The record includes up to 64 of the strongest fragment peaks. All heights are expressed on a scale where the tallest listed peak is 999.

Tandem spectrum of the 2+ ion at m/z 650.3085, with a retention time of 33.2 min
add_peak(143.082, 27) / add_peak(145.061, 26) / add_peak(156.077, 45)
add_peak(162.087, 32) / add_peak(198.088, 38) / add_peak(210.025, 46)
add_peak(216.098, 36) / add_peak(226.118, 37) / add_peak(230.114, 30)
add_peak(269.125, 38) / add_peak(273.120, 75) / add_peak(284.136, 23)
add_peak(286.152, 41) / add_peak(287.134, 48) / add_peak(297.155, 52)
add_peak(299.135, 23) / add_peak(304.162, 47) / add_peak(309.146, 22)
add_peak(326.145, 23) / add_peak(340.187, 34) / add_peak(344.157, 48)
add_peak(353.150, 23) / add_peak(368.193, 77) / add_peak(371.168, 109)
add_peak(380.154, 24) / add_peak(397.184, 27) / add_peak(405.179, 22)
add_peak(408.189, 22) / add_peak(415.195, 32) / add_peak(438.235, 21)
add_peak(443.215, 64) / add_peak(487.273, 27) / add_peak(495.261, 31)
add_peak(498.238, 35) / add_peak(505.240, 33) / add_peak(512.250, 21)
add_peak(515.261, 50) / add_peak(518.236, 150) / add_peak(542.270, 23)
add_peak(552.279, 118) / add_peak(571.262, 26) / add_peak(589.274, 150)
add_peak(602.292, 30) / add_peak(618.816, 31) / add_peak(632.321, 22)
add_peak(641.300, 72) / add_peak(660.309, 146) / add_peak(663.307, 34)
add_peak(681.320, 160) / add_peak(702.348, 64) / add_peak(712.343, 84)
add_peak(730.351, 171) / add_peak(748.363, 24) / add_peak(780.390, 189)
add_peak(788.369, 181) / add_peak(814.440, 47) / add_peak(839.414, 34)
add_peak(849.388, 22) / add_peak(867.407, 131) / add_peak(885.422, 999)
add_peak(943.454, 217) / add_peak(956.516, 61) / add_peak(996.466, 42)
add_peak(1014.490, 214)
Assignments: y1 +H = 156.08, y3 +GA = 284.14, y4 +S = 371.17, y5 +F = 518.24, y6 +A = 589.27, y7 +A = 660.31, y9 +GA = 788.37, y10 +P = 885.42, y10++ = 443.22, b2 +AA = 143.08, b3 +S = 230.11, b4 +G = 287.13, b5 +Q = 415.20, b6 +P = 512.25, y6-H2O = 571.26, y10-H2O = 867.41, y11-H2O++ = 498.24, b4-H2O = 269.13, b5-H2O = 397.18, precursor-H2O++ = 641.30, internal SG = 145.06, internal ASG-H2O = 198.09, internal ASG = 216.10, internal QP = 226.12, internal SGQ = 273.12, internal PGAA = 297.16, internal ASGQ = 344.16, internal PGAAA = 368.19, internal PGAAAF = 515.26
Candidates:
- AASGQPGAAAFSGAH 0.99
PTMs: none
Mass error: +1.6 ppm
Cleavages seen: 11 of 14
Protein's organism: Chlamydomonas reinhardtii
Precursor neutral mass: 1298.602 Da

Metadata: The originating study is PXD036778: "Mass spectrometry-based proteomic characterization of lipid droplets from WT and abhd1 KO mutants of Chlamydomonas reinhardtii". Sample species: Chlamydomonas reinhardtii. The protein sample was treated with trypsin for digestion. Spectra from Q Exactive HF.